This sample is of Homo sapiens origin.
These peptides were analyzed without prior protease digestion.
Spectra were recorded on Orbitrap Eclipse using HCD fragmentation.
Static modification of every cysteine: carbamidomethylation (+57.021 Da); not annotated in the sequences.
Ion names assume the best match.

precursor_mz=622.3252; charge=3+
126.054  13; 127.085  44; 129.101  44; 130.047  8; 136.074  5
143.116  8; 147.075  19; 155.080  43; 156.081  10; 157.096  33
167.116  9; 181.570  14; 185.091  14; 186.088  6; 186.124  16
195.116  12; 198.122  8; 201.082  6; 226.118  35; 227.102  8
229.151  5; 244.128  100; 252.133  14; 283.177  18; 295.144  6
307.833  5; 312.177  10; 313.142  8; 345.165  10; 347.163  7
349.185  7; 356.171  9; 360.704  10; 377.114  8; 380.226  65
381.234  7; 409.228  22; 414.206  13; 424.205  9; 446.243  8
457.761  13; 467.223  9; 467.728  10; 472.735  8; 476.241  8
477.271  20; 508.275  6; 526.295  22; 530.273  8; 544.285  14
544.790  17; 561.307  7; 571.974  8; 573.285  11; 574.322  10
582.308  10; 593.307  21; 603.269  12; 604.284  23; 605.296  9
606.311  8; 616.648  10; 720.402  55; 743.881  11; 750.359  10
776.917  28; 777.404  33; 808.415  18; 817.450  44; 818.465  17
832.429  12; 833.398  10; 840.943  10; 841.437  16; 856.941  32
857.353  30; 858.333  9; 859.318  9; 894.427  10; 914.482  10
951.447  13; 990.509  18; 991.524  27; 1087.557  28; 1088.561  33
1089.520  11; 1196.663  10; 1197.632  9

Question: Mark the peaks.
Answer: y1 +Q = 147.075, y2 +P = 244.128, y5 +PGK = 526.295, y6++ +P = 312.177, y7 +P = 720.402, y7++ = 360.704, y8 +P = 817.450, y8++ = 409.228, y9++ +P = 457.761, y16++ = 776.917, y17++ +Q = 840.943, b2 +SP = 185.091, b9 = 894.427, b10 +G = 951.447, b10++ = 476.241, b12++ +PP = 573.285, y1-NH3 = 130.047, y2-H2O = 226.118, y2-NH3 = 227.102, y6-NH3 = 606.311, y17-NH3++ = 832.429, b3-H2O = 295.144, b10-H2O++ = 467.223, b10-NH3++ = 467.728, a2 = 157.096, prec-NH3+++ = 616.648, int(GPP) = 252.133, int(PGK) = 283.177, int(GPPP) = 349.185, int(PPGK) = 380.226

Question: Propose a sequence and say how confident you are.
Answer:
#1 SPQGGNKPQGPPPPPGKPQ: firm, 99%

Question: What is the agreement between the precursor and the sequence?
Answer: Calculation gives m/z 622.3270, hence an error of -2.9 ppm.